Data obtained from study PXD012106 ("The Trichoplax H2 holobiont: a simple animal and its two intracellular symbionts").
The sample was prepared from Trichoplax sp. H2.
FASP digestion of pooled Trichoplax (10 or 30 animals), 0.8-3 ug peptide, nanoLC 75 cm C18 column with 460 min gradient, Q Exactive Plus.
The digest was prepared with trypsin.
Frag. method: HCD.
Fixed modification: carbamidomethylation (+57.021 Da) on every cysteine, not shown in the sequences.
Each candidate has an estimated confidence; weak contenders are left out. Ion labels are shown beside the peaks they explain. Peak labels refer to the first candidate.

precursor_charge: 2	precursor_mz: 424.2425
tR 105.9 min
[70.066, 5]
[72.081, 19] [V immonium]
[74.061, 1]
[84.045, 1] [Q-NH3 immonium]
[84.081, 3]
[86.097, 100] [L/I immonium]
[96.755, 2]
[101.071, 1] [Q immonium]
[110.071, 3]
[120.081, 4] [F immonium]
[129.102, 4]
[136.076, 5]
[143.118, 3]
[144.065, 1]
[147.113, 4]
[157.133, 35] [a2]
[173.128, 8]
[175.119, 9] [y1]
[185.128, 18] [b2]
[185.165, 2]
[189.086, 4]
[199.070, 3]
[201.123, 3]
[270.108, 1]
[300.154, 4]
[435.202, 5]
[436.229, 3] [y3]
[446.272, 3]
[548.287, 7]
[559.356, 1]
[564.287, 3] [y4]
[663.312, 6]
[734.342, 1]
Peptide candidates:
  LAVQFNR, probability 0.85
PTMs: none
Calculated monoisotopic mass: 846.4712 Da
Mass error: -0.9 ppm
Explained intensity: 71%
Backbone bonds with an ion: 4 of 6
Probable co-eluting peptide: LADLMER, charge 2, m/z 424.22; its peaks: b3 300.15, y3 435.20, y4 548.29, y5 663.31